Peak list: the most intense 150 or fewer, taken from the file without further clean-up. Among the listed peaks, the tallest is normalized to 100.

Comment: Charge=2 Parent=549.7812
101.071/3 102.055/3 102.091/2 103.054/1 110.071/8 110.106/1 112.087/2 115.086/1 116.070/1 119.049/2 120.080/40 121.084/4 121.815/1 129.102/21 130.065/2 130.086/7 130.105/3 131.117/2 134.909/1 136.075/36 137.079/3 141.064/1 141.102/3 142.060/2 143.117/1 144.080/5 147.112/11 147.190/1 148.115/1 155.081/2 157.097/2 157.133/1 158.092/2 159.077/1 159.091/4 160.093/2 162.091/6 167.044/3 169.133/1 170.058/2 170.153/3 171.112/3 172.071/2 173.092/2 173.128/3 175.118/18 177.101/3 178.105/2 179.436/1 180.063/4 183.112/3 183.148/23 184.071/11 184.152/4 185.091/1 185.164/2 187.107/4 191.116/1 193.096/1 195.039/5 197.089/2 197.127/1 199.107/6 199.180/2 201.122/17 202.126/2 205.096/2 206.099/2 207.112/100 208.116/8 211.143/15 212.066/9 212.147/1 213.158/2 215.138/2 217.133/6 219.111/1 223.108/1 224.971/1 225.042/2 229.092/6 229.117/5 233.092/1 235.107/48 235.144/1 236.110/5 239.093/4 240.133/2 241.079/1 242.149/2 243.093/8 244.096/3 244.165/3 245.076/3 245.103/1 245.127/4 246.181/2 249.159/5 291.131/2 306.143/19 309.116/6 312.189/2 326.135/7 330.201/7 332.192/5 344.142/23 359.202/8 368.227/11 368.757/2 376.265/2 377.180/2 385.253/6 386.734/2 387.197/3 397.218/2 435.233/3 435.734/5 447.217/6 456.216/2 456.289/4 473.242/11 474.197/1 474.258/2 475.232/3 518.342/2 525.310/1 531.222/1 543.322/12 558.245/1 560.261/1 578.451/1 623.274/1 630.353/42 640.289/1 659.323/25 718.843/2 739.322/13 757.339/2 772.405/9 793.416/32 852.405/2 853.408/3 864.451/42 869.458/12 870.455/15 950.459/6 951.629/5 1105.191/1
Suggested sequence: SFAYSSAPLR
Confidence in the match: confident, 99%
Elemental formula: C50H75N13O15
Theoretical neutral mass: 1097.5506 Da
Explained intensity: 51%
Backbone bonds with an ion: 7 of 9
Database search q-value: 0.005
Observed mass: 1097.548 Da
Order taken from the database: S1-F2, P8-L9
Matched peaks: 207.112 = a2; 235.107 = b2; 864.451 = y8; 630.353 = y6; 120.080 = imm(F); 136.075 = imm(Y); 793.416 = y7; 183.148 = internal PL-CO; 306.143 = b3; 175.118 = y1; 211.143 = internal PL; 543.322 = y5; 368.227 = y3-NH3; 208.116 = a2 13C; 385.253 = y3; 236.110 = b2 13C; 456.289 = y4; 121.084 = imm(F) 13C; 184.152 = internal PL-CO 13C; 137.079 = imm(Y) 13C; 158.092 = y1-NH3; 112.087 = imm(R-NH3); 212.147 = internal PL 13C; 191.116 = internal FA-CO; 525.310 = y5-H2O; 219.111 = internal FA; 159.077 = internal SA; 141.064 = internal SA-H2O

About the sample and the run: The material is from Saccharomycopsis capsularis. Experimental condition: strain: CBS 5064; material: cells; treatment: sporulation conditions; medium: YM agar; time: 24 days at 25 °C. Cleavage enzyme: trypsin. The peptides were measured on Q Exactive. Fragments with a clear isotope pattern were recalculated as singly charged ions.